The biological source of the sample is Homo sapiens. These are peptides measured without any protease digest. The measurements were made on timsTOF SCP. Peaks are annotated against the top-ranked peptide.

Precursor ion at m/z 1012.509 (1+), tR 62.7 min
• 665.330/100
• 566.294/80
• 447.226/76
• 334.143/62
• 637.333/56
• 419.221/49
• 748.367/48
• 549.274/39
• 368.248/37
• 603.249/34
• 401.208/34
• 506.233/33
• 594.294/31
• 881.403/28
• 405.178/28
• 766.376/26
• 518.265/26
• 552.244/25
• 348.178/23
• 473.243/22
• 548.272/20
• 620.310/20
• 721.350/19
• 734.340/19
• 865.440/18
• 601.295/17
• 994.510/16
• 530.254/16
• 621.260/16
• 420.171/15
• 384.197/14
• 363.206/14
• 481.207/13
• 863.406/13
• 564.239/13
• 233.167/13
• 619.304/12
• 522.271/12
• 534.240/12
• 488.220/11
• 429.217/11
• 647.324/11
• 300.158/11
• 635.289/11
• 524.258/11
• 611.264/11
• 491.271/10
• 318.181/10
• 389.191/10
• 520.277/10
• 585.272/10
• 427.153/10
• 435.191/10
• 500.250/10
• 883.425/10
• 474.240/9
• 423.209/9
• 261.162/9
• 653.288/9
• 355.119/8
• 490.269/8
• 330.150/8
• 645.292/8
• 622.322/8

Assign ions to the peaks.
| m/z | ion |
|---|---|
| 348.178 | y3 +TDI |
| 419.221 | y4 +A |
| 566.294 | y5 +F |
| 865.440 | y8 +LGE |
| 261.162 | b2 +FL |
| 318.181 | b3 +G |
| 447.226 | b4 +E |
| 594.294 | b5 +F |
| 665.330 | b6 +A |
| 766.376 | b7 +T |
| 881.403 | b8 +D |
| 401.208 | y4-H2O |
| 548.272 | y5-H2O |
| 734.340 | y7-H2O |
| 429.217 | b4-H2O |
| 647.324 | b6-H2O |
| 748.367 | b7-H2O |
| 863.406 | b8-H2O |
| 233.167 | a2 |
| 637.333 | a6 |
| 994.510 | parent-H2O |
| 300.158 | internal-LGE |
| 334.143 | internal-GEF |
| 405.178 | internal-GEFA |
| 435.191 | internal-FATD |

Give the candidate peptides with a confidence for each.
FLGEFATDI
Match confidence: 99%